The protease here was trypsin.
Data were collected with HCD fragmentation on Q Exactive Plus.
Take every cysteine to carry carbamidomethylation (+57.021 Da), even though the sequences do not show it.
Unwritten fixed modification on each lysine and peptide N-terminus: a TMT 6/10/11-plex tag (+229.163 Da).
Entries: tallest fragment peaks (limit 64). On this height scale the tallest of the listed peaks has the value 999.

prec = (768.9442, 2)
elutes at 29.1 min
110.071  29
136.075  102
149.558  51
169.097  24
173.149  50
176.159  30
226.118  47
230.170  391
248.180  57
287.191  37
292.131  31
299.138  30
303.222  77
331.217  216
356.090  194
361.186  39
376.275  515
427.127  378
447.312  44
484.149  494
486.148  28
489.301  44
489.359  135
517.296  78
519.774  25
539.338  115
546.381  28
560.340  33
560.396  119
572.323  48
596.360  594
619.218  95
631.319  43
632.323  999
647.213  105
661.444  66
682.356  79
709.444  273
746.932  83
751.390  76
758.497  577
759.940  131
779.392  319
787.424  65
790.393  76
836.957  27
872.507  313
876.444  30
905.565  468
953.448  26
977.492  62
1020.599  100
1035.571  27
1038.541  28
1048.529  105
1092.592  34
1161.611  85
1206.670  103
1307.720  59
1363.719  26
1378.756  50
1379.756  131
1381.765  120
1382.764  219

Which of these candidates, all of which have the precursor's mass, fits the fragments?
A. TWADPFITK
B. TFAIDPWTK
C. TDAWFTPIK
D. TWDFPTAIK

Answer D: TWDFPTAIK.

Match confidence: very high, 99%
Fragment annotation: 632.323: b3; 758.497: y5; 376.275: y1; 905.565: y6; 230.170: intact tag; 779.392: b4; 331.217: b1; 489.359: y2; 759.940: parent-H2O^2+; 560.396: y3; 1048.529: b7; 1206.670: y8; 1020.599: y7; 1161.611: b8; 517.296: b2; 303.222: a1; 661.444: y4; 977.492: b6; 489.301: a2; 876.444: b5